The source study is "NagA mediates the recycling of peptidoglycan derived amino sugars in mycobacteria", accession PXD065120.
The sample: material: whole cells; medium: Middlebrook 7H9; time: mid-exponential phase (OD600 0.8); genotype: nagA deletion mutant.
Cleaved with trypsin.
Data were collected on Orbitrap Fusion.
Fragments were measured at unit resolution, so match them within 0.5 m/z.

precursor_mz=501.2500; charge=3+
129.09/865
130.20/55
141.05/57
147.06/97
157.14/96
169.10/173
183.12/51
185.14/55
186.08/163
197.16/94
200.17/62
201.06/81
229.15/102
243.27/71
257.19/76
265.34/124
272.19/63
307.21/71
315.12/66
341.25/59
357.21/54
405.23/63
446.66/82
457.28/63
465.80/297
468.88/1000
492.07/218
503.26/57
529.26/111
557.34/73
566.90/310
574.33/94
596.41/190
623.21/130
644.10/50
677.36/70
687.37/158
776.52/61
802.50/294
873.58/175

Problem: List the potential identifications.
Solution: AGGAISDNATDTPRR (confident)

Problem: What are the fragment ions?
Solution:
129.09 b2
157.14 y1-H2O
186.08 b3
229.15 a4 or b6^2
257.19 b4
265.34 y4^2
457.28 b6
465.80 y8^2
529.26 y4
566.90 y10^2
623.21 y11^2
687.37 y13^2